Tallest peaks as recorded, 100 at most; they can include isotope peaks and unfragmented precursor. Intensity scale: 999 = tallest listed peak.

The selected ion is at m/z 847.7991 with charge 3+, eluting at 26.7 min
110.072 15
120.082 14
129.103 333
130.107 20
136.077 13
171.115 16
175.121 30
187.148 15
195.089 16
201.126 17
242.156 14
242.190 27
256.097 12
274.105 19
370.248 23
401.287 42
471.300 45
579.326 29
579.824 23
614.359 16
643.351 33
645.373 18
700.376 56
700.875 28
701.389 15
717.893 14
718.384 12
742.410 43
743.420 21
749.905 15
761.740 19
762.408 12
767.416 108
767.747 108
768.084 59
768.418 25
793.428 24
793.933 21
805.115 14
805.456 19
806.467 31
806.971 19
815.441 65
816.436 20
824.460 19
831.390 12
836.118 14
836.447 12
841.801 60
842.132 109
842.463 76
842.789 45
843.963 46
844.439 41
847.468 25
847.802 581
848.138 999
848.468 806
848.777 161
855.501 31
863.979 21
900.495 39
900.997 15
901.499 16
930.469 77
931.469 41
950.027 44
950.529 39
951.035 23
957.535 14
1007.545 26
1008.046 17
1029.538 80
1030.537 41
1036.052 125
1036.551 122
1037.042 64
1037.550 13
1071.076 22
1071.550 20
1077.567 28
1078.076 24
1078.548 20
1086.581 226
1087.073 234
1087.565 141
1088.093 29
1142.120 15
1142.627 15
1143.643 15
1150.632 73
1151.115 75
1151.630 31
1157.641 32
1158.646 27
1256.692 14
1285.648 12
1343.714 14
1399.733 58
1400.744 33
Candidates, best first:
- AGIKTGDVITSVGGQKVDNANDLLR (prob. 0.99)
Modifications: none
Theoretical neutral mass: 2540.3558 Da
Explained intensity: 76%
Bond coverage: 19 of 24
Source protein: Probable periplasmic serine endoprotease DegP-like (C3Y92_07075, A0A4P6HKI1)
Protein positions: 309-333
Annotation: precursor^3 M+1 (848.138), precursor^3 M+2 (848.468), precursor^3 (847.802), y21^2 (1086.581), y20^2 (1036.052), y20^2 M+1 (1036.551), precursor-NH3^3 (842.132), y22^3 M+1 (767.747), y22^3 (767.416), y9 (1029.538), y8 (930.469), precursor-NH3^3 M+1 (842.463), y22^2 (1150.632), y7 (815.441), precursor-H2O^3 (841.801), y22^3 M+2 (768.084), y13 (1399.733), y13^2 (700.376), y16^2 (843.963), b5 (471.300), y18^2 (950.027), b8 (742.410), y3 (401.287), y8 M+1 (931.469), y9 M+1 (1030.537), y18^2 M+1 (950.529), y17^2 (900.495), b7 (643.351), y13 M+1 (1400.744), y10 (1157.641), b17^2 (806.467), b9 (855.501), y1 (175.121), y10^2 (579.326), y21-H2O^2 (1077.567), y13^2 M+1 (700.875), y10 M+1 (1158.646), internal IK (242.190), y19^2 (1007.545), y22^3 M+3 (768.418), y21-H2O^2 M+1 (1078.076), y15^2 (793.428), y18^2 M+2 (951.035), y10^2 M+1 (579.824), b4 (370.248), b22^2 (1071.076), y15^2 M+1 (793.933), b8 M+1 (743.420), b18^2 (863.979), b17^2 M+1 (806.971), y23^3 M+1 (805.456), internal TGD (274.105), y19^2 M+1 (1008.046), internal GI (171.115), y17^2 M+2 (901.499), y22-NH3^2 (1142.120), y14^2 (749.905), y22-NH3^2 M+1 (1142.627), y17^2 M+1 (900.997), y6 (701.389), y23^3 (805.115), b14 (1256.692), b3 (242.156), internal TGD-H2O (256.097)

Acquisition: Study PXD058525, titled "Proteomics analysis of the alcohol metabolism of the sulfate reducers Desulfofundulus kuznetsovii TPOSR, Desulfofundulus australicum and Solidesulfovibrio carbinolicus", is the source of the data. Recorded for this sample: material: cells; genotype: wild type; treatment: electron donor: methanol; dose: 20 mM; medium: sulfate basal medium with cobalt and vitamin B12; time: mid-exponential phase. Digestion was done with trypsin. Instrument: Orbitrap Exploris 480; fragmentation: HCD.